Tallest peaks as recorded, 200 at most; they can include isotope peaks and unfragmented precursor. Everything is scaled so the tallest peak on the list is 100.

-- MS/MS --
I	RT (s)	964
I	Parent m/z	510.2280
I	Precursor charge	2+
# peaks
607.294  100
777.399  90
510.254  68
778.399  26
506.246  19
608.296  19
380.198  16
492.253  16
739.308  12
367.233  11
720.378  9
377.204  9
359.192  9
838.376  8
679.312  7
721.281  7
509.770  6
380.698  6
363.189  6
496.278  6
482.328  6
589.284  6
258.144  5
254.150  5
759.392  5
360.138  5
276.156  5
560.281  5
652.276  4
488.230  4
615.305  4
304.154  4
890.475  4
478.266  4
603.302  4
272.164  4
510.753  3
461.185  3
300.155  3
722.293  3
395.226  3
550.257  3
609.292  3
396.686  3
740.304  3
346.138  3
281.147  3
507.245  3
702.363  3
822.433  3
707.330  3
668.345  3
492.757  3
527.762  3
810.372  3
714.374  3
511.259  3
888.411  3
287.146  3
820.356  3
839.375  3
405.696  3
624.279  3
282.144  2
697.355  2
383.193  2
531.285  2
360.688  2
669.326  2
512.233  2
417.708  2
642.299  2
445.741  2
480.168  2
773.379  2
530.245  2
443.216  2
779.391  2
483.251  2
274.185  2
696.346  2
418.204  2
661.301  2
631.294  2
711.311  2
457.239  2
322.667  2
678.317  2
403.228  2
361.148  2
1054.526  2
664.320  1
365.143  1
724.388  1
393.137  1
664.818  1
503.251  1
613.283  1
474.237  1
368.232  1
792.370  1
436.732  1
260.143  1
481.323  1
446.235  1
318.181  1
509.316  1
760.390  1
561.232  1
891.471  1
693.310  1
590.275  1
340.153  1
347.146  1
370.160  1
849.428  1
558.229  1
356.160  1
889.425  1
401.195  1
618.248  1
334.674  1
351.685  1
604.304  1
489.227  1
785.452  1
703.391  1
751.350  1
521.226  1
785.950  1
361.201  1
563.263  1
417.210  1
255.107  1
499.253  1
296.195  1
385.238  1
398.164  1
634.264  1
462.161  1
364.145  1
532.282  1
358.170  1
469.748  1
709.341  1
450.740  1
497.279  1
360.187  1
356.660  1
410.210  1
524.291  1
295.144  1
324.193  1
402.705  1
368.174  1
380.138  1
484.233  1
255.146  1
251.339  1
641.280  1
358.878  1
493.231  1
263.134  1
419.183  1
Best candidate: MKDGGYSVY
ID confidence: possible, 55%
Neutral mass: 1018.441 Da
Matched peaks: 281.15 -> y2 | 888.41 -> y8 | 260.14 -> b2 | 652.28 -> b6 | 739.31 -> b7 | 370.16 -> b7²⁺ | 838.38 -> b8 | 634.26 -> b6-H2O | 361.15 -> b7-H2O²⁺ | 624.28 -> a6 | 711.31 -> a7 | 839.38 -> b8 M+1

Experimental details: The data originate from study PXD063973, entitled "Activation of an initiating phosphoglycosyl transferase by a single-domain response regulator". organism=Myxococcus xanthus DK 1622. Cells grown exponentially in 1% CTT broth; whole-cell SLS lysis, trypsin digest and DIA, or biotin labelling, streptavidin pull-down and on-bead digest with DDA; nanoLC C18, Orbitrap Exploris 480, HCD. The protease here was trypsin. The spectra come from Orbitrap Exploris 480, and fragmentation was by HCD.